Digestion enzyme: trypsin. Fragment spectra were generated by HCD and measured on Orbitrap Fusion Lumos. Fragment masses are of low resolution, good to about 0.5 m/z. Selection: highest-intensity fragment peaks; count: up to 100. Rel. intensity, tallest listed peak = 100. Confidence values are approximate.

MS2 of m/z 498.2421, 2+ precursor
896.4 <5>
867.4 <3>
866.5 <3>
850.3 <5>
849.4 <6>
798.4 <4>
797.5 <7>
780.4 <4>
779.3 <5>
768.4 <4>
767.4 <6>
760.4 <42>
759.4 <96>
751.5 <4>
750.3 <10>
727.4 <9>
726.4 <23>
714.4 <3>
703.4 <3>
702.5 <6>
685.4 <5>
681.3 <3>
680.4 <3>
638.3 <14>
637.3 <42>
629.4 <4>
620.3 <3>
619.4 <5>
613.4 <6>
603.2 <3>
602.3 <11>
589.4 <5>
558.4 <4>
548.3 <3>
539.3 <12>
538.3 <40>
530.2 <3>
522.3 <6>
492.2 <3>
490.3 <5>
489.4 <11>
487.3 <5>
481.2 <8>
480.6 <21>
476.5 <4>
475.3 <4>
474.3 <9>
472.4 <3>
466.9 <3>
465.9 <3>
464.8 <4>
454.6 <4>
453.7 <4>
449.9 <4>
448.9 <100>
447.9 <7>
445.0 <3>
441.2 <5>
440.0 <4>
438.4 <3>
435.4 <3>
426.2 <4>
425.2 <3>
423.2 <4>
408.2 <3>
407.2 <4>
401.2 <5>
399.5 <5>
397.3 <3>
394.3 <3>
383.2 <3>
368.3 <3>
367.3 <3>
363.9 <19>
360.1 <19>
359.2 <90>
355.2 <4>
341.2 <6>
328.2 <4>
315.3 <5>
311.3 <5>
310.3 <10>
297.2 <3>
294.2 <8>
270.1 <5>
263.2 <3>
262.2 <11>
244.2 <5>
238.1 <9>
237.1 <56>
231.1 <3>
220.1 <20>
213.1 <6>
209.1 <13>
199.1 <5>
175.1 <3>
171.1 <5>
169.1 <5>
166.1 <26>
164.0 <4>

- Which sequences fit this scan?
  {"VHGLDDPDK": "almost certain"}

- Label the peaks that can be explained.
  y8 2+ 448.9, y7 759.4, y3 359.2, b2 237.1, y7 13C 760.4, b6 637.3, b2-NH3 220.1, y3 13C 360.1, b6 13C 638.3, a2 209.1, parent-H2O 2+ 489.4, y2 262.2, y4 474.3, b3 294.2, b8 849.4, b5 522.3, y3-H2O 341.2, y6 702.5, y8 896.4, y5 589.4, y4 13C 475.3, b4 407.2, y6 13C 703.4

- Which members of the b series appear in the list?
  b2, b3, b4, b5, b6 and b8.

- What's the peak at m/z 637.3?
  m/z 637.3 is b6: the first 6 residues (VHGLDD), charge 1+.

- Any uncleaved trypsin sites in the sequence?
  The peptide contains none.